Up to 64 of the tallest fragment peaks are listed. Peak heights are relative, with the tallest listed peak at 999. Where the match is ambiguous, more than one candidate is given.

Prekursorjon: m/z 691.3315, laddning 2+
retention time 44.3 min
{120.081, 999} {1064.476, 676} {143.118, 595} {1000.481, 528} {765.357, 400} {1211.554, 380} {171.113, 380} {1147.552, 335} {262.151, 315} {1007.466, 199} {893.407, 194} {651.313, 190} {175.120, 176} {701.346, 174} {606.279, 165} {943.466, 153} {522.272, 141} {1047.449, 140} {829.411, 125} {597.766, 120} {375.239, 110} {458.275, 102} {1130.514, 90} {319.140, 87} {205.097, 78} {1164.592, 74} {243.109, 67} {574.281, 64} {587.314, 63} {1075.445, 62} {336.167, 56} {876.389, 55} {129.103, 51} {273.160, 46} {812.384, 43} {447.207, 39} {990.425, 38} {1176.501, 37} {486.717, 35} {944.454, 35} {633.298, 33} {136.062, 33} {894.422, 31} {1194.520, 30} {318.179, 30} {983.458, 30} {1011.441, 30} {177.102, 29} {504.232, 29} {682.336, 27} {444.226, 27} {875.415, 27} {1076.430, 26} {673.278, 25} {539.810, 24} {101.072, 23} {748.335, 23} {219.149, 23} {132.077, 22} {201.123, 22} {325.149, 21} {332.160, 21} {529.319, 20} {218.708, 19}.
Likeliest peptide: AVFGNQNEM(+15.99)ISR
Confidence: firm
PTMs: oxidation on M9
Formula: C57H92N18O20S
Calculated monoisotopic mass: 1380.6456 Da
Precursor mass error: +2.1 ppm
Bonds covered: 10 of 11
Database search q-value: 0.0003
From protein: Calcium-independent phospholipase A2-gamma (PNPLA8, Q9NP80)
Protein positions: 114-125
Stretches of unproven order: A1-V2
Fragment annotation:
175.120,y1
262.151,y2
375.239,y3
522.272,y4
651.313,y5
765.357,y6
893.407,y7
447.207,y7++
1007.466,y8
504.232,y8++
1064.476,y9
1211.554,y10
606.279,y10++
171.113,b2
318.179,b3
458.275,y4-CH4SO
587.314,y5-CH4SO
633.298,y5-H2O
748.335,y6-NH3
875.415,y7-H2O
876.389,y7-NH3
943.466,y8-CH4SO
990.425,y8-NH3
1000.481,y9-CH4SO
1047.449,y9-NH3
1147.552,y10-CH4SO
1194.520,y10-NH3
574.281,y10-CH4SO++
597.766,y10-NH3++
143.118,a2
682.336,p-H2O++
177.102,int(FG-CO)
201.123,int(IS)
205.097,int(FG)
243.109,int(NQ)
319.140,int(FGN)
101.072,immonium Q
120.081,immonium F

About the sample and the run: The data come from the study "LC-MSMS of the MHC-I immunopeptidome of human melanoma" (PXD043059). This sample is of Homo sapiens origin. The study maps the MHC class I immunopeptidome of human melanoma to identify tumor antigens for immunotherapy. HLA class I-bound peptides were immunopurified and sequenced by LC-MS/MS, and the peptides were identified against sample-specific databases built from RNA-sequencing. The deposited runs come from several melanoma samples (cell lines or tumor tissues), each injected once or twice, with no treatment groups. The sample: extract: MHC class I immunoprecipitated peptides. The peptides went into the measurement without being digested by a protease. Instrument: orbitrap.